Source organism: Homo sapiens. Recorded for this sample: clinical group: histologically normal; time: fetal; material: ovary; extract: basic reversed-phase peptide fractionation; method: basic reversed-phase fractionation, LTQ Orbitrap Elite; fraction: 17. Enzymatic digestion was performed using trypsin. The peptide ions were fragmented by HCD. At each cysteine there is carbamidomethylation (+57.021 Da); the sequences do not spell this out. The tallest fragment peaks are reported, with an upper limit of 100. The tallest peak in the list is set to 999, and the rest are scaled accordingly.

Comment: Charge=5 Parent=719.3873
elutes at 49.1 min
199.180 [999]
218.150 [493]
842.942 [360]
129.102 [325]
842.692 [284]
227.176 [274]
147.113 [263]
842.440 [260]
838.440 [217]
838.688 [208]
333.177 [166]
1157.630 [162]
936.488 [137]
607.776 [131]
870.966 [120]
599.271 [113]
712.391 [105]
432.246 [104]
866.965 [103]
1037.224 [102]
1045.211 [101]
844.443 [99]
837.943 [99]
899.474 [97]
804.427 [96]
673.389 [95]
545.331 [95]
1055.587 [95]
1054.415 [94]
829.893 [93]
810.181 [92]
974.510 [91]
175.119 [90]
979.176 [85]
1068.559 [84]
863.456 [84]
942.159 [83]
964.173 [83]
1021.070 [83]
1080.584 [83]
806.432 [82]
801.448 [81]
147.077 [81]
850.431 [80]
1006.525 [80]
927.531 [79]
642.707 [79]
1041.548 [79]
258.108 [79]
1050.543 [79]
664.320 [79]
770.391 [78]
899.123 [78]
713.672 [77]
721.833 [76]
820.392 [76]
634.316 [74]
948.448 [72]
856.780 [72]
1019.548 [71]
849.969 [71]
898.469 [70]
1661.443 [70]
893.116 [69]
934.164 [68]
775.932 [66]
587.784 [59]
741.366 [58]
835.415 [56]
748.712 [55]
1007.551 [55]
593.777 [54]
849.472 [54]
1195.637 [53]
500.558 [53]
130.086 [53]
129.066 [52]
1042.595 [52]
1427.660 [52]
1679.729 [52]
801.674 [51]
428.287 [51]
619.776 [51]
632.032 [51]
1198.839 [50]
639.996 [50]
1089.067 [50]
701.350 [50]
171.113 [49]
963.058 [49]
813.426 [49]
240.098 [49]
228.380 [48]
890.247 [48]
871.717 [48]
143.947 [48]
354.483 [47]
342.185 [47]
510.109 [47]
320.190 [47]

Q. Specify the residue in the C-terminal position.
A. Lysine (K)

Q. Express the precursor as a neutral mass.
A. 3591.900 Da, which is the difference m/z − 1.00728 multiplied by 5.

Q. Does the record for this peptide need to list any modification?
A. None to report.

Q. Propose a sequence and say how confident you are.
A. LIEQYELREEHIDKVFKHKDLQQQLVDAK, confident, 99%

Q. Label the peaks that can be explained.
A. 147.11 [y1 +K]; 218.15 [y2 +A]; 333.18 [y3 +D]; 432.25 [y4 +V]; 545.33 [y5 +L]; 673.39 [y6 +Q]; 801.45 [y7 +Q]; 1042.60 [y9 +LQ]; 1157.63 [y10 +D]; 775.93 [y13^2+ +KHK]; 849.47 [y14^2+ +F]; 963.06 [y16^2+ +KV]; 1037.22 [y25^3+]; 227.18 [b2 +LI]; 129.10 [y1-H2O]; 130.09 [y1-NH3]; 199.18 [a2]; 849.97 [y14^2+ isotope]

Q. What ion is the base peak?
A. Assignment for m/z 199.180: a2, i.e. the first 2 residues (LI), charge 1+, minus CO.